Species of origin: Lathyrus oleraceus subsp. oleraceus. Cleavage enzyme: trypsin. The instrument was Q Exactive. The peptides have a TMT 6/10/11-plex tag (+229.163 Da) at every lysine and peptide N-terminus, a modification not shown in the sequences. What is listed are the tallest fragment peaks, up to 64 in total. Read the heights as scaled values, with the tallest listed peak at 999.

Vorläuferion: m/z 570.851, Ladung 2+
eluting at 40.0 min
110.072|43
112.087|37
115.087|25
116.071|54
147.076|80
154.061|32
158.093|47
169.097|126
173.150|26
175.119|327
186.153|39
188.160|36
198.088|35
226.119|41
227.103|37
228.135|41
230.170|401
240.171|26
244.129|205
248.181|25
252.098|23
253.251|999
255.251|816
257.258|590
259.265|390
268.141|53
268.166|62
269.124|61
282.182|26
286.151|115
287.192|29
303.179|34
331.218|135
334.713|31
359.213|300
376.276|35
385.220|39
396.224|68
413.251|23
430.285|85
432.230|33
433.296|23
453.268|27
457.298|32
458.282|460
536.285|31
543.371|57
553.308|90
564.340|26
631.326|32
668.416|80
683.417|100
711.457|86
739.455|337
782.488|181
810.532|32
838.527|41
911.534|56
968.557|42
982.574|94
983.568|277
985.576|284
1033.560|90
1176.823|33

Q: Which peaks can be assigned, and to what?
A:
- Imm-R-NH3, 112.087
- y1-NH3, 158.093
- y1, 175.119
- cleaved tag, 230.170
- internal-PAV, 268.166
- internal-LPA, 282.182
- y2-NH3, 286.151
- y2, 303.179
- a1, 331.218
- b1, 359.213
- y3-NH3, 385.220
- internal-PAVQ, 396.224
- a2, 430.285
- b2, 458.282
- a3, 543.371
- y5-NH3, 553.308
- b4, 668.416
- y6, 683.417
- a5, 711.457
- b5, 739.455
- y7, 782.488
- a6, 810.532
- b6, 838.527

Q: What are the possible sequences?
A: EVLPAVQR, probability 99%